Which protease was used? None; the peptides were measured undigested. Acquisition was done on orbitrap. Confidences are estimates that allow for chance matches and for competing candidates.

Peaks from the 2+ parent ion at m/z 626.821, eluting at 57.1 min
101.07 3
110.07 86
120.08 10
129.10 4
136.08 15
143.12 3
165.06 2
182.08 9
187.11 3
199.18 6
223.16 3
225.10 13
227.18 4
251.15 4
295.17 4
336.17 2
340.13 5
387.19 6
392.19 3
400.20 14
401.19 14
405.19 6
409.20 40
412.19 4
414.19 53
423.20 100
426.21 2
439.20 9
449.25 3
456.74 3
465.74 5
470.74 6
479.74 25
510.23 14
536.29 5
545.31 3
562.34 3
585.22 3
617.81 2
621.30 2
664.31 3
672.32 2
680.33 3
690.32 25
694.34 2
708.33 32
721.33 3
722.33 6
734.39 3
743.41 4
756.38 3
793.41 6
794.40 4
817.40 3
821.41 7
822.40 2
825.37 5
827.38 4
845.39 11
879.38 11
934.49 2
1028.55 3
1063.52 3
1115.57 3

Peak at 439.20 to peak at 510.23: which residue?
The match is alanine (A): gap 71.03, residue mass 71.04.

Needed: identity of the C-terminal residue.
Y, that is, tyrosine.

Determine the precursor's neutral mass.
Computed: 1251.627 Da. Method: (m/z − 1.00728) × 2.

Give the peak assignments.
ion	m/z
imm. H	110.07
imm. Y	136.08
y1+	182.08
internal-IL-CO	199.18
internal-HI-CO	223.16
b2+	225.10
internal-IL	227.18
internal-HI	251.15
y2+	295.17
internal-PTH	336.17
b3+	340.13
b8-H2O++	414.19
b8++	423.20
b4+	439.20
internal-PTHI	449.25
b9-H2O++	470.74
b9++	479.74
b5+	510.23
b10++	536.29
y4+	545.31
internal-PTHIL	562.34
precursor-H2O++	617.81
b7-H2O+	690.32
b7+	708.33
y6+	743.41
a8+	817.40
b8-H2O+	827.38
b8+	845.39
y9+	1028.55
y10+	1115.57

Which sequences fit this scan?
HSDVAPTHILY (99%)

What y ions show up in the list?
y1, y2, y4, y6, y9 and y10.

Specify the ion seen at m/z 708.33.
m/z 708.33 represents b7+, namely the first 7 residues (HSDVAPT), charge 1+.

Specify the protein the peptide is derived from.
Polynucleotide 5'-hydroxyl-kinase NOL9 (NOL9, Q5SY16), residues 561 to 571.